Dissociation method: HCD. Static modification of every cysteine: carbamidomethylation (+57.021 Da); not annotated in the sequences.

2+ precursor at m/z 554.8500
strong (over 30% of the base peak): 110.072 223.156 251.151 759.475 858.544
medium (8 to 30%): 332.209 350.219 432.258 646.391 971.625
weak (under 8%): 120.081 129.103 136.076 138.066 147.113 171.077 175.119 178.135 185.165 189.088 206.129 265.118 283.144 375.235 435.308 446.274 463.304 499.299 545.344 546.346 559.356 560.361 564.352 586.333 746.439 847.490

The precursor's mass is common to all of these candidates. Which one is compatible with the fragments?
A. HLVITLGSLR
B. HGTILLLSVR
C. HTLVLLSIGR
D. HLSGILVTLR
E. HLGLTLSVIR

A, peptide HLVITLGSLR.

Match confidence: 90%
Ions assigned:
110.072 → immonium H
175.119 → y1+
223.156 → a2+
251.151 → b2+
332.209 → b3-H2O+
350.219 → b3+
375.235 → y3+
432.258 → y4+
435.308 → a4+
463.304 → b4+
545.344 → y5+
546.346 → b5-H2O+
564.352 → b5+
646.391 → y6+
759.475 → y7+
858.544 → y8+
971.625 → y9+